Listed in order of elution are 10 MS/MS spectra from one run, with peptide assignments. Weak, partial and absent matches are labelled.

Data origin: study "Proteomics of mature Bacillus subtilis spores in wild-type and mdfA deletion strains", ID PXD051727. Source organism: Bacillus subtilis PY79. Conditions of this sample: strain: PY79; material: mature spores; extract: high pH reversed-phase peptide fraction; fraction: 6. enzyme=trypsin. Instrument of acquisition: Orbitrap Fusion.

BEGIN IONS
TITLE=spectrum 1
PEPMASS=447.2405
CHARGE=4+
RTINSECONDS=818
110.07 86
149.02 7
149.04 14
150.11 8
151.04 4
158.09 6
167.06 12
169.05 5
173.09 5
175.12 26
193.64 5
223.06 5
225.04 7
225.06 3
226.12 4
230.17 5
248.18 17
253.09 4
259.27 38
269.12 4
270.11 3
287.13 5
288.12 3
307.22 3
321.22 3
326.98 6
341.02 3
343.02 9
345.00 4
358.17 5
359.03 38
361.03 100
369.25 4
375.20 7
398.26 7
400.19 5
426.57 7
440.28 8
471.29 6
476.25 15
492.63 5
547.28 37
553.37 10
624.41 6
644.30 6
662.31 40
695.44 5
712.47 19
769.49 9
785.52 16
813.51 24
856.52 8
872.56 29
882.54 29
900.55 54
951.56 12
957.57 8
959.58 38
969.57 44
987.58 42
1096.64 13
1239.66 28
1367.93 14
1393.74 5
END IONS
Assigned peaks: -
Peptide: unassigned
Neutral mass: 1784.933 Da

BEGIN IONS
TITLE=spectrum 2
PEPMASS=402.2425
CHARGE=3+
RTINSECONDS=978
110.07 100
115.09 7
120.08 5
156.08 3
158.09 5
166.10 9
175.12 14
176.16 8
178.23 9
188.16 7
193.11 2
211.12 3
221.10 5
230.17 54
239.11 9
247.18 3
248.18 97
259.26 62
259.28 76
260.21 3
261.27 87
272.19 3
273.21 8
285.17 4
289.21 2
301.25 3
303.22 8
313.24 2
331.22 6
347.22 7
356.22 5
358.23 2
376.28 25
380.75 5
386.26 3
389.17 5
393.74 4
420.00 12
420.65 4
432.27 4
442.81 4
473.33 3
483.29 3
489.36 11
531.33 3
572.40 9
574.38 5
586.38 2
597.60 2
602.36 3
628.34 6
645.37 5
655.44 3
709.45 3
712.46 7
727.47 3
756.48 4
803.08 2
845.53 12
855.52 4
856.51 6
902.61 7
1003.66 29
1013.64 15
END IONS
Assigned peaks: -
Peptide: unidentified
Neutral mass: 1203.706 Da

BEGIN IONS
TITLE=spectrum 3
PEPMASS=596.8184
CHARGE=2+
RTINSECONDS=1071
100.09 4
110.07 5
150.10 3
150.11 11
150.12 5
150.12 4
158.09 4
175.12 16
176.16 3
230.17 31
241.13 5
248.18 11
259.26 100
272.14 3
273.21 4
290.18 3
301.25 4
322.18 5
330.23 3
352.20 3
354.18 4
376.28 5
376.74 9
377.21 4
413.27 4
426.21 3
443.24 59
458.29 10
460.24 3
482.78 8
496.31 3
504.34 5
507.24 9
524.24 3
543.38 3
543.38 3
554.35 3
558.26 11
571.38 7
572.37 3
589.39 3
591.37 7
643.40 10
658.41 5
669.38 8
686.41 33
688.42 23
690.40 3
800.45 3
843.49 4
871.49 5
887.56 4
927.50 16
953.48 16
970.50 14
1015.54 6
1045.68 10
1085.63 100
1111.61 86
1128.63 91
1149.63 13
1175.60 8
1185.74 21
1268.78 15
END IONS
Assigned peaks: -
Peptide: no peptide assigned
Neutral mass: 1191.622 Da

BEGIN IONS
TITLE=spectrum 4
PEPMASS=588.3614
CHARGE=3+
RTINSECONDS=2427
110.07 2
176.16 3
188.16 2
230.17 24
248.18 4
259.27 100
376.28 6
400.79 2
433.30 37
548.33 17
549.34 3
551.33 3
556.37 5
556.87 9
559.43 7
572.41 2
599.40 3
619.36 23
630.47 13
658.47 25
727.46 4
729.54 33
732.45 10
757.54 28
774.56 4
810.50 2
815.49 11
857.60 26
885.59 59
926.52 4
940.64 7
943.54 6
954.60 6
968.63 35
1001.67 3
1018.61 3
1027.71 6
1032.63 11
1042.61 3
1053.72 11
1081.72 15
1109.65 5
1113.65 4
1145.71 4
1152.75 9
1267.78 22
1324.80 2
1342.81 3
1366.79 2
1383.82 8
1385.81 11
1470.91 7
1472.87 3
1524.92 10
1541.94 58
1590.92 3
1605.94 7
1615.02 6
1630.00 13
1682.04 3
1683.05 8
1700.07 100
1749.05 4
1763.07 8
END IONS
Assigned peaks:
m/z 885.59: b(4)
m/z 433.30: y(2)
m/z 968.63: b(5)-CH4SO
m/z 729.54: a(3)
m/z 757.54: b(3)
m/z 857.60: a(4)
m/z 658.47: b(2)
m/z 230.17: cleaved tag
m/z 1081.72: b(6)-CH4SO
m/z 630.47: a(2)
m/z 1032.63: b(5)
m/z 1152.75: b(7)-CH4SO
m/z 559.43: a(1)
m/z 376.28: y(1)
m/z 1145.71: b(6)
Peptide: [TMT6plex]-K[TMT6plex]AVQM[Oxidation]LANGK[TMT6plex]
Probability: 0.60
Neutral mass: 1762.062 Da

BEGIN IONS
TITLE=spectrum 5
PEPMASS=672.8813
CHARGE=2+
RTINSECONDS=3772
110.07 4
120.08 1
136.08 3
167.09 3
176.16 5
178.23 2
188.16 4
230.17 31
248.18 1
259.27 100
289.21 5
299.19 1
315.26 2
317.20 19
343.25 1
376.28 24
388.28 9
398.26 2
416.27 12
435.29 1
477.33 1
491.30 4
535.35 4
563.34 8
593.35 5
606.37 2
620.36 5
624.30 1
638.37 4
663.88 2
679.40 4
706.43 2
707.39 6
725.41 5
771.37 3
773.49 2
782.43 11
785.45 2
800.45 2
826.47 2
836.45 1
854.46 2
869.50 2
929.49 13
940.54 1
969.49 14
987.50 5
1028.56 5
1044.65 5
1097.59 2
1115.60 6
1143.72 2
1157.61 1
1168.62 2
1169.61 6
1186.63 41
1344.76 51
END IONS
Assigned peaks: -
Peptide: no confident match
Neutral mass: 1343.748 Da

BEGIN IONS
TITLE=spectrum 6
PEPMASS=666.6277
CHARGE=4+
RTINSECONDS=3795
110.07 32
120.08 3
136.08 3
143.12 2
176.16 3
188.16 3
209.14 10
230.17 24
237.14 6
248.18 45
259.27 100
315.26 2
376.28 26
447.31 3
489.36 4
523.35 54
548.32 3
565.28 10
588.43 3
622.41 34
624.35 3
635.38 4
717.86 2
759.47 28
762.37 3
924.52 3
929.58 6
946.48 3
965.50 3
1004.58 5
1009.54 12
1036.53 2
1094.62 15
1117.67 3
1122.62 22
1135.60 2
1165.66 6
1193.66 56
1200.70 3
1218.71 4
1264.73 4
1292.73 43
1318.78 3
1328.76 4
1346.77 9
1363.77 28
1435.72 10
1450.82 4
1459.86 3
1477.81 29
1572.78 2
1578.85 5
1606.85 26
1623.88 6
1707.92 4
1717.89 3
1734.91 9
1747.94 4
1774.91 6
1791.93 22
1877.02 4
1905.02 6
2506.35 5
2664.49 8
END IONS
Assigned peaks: -
Peptide: no reliable match
Neutral mass: 2662.482 Da

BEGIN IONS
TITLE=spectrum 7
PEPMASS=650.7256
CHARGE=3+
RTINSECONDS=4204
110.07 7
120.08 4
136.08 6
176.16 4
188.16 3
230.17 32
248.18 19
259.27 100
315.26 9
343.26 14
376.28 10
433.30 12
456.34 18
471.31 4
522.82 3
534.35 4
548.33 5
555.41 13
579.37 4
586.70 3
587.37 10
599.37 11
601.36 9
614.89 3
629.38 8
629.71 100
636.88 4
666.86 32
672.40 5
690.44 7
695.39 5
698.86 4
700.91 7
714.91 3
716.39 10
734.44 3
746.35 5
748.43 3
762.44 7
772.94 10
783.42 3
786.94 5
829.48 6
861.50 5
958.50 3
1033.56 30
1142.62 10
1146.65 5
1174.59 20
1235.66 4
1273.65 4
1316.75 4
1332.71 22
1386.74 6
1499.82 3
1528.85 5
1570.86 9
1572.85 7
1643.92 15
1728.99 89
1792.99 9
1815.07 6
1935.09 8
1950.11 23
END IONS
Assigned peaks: -
Peptide: not identified
Neutral mass: 1949.155 Da

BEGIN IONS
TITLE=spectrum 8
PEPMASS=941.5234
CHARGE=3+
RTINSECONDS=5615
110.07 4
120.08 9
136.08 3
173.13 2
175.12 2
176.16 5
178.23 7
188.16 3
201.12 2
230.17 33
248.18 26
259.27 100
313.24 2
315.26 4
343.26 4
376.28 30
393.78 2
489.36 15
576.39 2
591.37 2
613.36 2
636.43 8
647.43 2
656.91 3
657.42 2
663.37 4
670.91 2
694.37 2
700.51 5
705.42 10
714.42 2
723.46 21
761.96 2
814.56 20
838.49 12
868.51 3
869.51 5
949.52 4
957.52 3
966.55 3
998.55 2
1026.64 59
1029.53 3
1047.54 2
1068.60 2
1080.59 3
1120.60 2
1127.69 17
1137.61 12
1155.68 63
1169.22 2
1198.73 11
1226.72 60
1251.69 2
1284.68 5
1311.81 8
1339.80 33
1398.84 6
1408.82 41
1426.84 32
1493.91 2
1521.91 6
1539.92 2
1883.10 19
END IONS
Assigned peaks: -
Peptide: none found
Neutral mass: 2821.548 Da
Some peaks fit a peptide that may have been co-isolated: [TMT6plex]-LK[TMT6plex]NPDEALSLFGNQDSFLK[TMT6plex] (3+, m/z 941.87): y(1) 376.28, y(2) 489.36, y(3) 636.43, b(2) 700.51, y(4) 723.46, b(3) 814.56, y(5) 838.49, y(6) 966.55, b(5) 1026.64, y(7) 1080.59, y(8) 1137.61, b(6) 1155.68, b(7) 1226.72, y(9) 1284.68, b(8) 1339.80, b(9) 1426.84, b(10) 1539.92

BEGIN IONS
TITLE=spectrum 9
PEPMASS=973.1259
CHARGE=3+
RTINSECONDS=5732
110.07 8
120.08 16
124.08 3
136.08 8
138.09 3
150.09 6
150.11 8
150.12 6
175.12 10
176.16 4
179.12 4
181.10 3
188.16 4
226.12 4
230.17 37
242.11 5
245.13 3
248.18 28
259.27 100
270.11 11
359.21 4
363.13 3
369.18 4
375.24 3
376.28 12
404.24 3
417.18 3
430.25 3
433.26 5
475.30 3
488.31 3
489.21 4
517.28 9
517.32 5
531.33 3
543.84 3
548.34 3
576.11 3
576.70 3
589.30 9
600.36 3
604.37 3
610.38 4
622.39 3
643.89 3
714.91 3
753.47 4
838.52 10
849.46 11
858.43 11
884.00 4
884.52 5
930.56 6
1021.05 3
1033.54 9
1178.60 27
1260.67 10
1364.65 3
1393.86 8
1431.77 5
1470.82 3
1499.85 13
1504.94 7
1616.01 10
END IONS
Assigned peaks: -
Peptide: unknown
Neutral mass: 2916.356 Da

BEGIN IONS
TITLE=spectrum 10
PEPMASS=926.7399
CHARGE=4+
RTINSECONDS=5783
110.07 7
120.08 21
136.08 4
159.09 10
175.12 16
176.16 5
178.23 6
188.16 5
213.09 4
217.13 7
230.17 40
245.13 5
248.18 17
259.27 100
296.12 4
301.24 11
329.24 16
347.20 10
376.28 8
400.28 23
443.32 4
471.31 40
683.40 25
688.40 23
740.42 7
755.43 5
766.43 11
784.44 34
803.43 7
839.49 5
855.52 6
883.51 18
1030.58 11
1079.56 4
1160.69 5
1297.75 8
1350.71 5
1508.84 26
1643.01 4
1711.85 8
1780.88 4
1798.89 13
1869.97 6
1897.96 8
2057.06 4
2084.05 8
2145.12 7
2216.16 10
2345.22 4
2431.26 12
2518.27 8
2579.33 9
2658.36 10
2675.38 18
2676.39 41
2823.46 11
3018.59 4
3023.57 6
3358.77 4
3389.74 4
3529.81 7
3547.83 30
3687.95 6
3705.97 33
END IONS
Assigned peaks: -
Peptide: no reliable match
Neutral mass: 3702.930 Da